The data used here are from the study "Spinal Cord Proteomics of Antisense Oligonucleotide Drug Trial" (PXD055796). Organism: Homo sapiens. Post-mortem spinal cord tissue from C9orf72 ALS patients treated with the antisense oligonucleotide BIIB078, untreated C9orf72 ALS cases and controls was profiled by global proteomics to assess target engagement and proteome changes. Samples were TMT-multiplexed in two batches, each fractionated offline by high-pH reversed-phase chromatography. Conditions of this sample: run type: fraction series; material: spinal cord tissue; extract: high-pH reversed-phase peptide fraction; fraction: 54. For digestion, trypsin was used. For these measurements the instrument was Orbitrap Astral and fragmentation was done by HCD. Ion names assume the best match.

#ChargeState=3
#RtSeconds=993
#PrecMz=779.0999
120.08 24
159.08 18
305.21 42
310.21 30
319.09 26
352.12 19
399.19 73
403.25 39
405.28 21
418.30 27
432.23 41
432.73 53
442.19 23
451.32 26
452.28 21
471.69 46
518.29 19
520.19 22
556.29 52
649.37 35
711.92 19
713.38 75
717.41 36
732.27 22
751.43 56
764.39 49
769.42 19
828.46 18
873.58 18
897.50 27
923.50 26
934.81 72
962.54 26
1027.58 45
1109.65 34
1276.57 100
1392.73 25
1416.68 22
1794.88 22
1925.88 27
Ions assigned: 713.38 y3, 764.39 b4, 305.21 tag ion, 649.37 b3, 1109.65 y7-CH4SO, 451.32 y1, 962.54 b6, 120.08 imm. F
Candidate: (+304.21)-C(+57.02)IADVVSLFITVM(+15.99)DK(+304.21)
Estimated confidence: probable
Other contenders: n/a
Molecular formula: C92[13C]14H177N19[15N]4O30S2 | Calculated monoisotopic mass: 2334.2824 Da | Error: -1.9 ppm | Bond coverage: 5 of 14 | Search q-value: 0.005 | Residues the ladder does not order: C1-A3, S7-V12, M13-D14